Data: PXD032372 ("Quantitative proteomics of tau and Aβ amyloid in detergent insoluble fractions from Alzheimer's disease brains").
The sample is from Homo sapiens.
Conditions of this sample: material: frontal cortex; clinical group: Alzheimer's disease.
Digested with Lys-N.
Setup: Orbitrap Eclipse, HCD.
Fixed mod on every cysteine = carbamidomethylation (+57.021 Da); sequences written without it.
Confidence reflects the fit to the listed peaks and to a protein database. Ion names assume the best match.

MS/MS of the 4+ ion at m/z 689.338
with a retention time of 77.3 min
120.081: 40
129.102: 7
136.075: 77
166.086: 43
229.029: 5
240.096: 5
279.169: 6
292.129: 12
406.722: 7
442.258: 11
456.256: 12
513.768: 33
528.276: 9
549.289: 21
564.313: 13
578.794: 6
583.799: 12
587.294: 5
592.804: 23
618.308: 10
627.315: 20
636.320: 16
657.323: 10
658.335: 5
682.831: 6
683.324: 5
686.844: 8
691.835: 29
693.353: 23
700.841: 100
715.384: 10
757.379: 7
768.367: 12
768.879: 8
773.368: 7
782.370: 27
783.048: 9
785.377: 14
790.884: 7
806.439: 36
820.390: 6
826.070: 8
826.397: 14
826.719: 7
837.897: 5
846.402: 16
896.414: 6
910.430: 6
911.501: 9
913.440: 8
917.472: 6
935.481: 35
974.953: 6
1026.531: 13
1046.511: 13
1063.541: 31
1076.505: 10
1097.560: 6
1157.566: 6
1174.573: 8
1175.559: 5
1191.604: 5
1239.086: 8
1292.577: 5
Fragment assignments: 166.086 is y1; 279.169 is y2; 564.313 is y4; 693.353 is y5; 806.439 is y6; 935.481 is y7; 1063.541 is y8; 1191.604 is y9; 715.384 is b7; 406.722 is b8²⁺; 911.501 is b9; 456.256 is b9²⁺; 1026.531 is b10; 513.768 is b10²⁺; 1097.560 is b11; 549.289 is b11²⁺; 592.804 is b12²⁺; 636.320 is b13²⁺; 700.841 is b14²⁺; 782.370 is b15²⁺; 846.402 is b16²⁺; 910.430 is b17²⁺; 974.953 is b18²⁺; 783.048 is b21³⁺; 917.472 is y7-H2O; 1046.511 is y8-NH3; 1174.573 is y9-NH3; 587.294 is y9-H2O²⁺; 820.390 is y13-H2O²⁺; 583.799 is b12-H2O²⁺; 627.315 is b13-H2O²⁺; 691.835 is b14-H2O²⁺; 773.368 is b15-H2O²⁺; 292.129 is YQ internal; 528.276 is ELER internal; 120.081 is imm(F); 136.075 is imm(Y)
Proposed sequence: KRQTSGGPVDASSEYQQELERELF (confidence 0.99)
Modifications: none; Matched intensity: 78%; Bond coverage: 17 of 23; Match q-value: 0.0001; Taxon: Homo sapiens; Order taken from the database: K1-G7